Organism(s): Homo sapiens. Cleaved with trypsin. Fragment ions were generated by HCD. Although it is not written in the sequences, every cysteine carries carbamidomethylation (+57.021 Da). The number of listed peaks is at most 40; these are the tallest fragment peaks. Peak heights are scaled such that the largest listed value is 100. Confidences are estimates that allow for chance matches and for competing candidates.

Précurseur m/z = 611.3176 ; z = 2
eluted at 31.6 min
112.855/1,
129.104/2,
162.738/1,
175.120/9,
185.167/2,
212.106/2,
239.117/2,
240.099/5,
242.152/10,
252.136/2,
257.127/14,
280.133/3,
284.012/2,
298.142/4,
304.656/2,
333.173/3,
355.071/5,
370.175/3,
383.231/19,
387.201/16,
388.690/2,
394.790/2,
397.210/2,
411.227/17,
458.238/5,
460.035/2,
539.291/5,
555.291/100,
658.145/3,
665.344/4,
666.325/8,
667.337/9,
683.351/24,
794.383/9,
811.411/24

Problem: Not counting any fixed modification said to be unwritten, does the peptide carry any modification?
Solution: Reportable modification: yes; cyclisation to pyroglutamate on the N-terminus.

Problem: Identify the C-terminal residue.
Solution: Arginine, i.e. R.

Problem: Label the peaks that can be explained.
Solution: 555.291 (y5); 811.411 (y7); 683.351 (y6); 383.231 (a4); 411.227 (b4); 387.201 (y3); 257.127 (QQ internal); 242.152 (IQ internal); 175.120 (y1); 794.383 (y7-NH3); 666.325 (y6-NH3); 458.238 (y4); 539.291 (b5); 665.344 (y6-H2O); 298.142 (b3); 370.175 (y3-NH3); 333.173 (y6-H2O(2+)); 280.133 (b3-H2O)

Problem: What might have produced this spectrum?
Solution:
1. (-17.03)-QSVIQQPAPDR, very high, 99%